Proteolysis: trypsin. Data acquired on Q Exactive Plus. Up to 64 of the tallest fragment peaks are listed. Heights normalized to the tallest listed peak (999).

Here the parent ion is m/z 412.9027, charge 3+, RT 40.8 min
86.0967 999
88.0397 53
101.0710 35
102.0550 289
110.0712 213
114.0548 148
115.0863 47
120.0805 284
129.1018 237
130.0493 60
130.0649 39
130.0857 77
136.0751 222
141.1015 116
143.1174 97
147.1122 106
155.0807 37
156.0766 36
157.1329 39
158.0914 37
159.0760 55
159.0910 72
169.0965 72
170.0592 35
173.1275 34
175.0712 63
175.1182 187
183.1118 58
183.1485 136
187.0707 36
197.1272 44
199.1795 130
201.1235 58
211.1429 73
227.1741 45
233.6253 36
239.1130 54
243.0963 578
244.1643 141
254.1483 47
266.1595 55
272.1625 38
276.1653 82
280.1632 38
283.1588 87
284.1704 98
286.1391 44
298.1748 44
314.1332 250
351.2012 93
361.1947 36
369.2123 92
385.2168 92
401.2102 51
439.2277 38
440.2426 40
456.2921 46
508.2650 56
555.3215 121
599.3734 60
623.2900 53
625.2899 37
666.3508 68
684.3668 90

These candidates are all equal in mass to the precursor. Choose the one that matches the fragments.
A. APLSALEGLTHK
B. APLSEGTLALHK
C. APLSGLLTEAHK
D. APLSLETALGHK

Candidate A. The b and y ions that match come to 8 for A, 4 for B, 4 for C and 4 for D.

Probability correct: 99%
Ion assignments: {"y1": 147.11, "y2": 284.17, "y3": 385.22, "y5": 555.32, "y6": 684.37, "b2": 169.10, "b4": 369.21, "b5": 440.24, "y1-H2O": 129.10, "y1-NH3": 130.09, "y2-H2O": 266.16, "y6-H2O": 666.35, "b4-H2O": 351.20, "a2": 141.10, "internal-PLS-H2O": 280.16, "internal-PLS": 298.17, "immonium L/I": 86.10, "immonium E": 102.06, "immonium H": 110.07}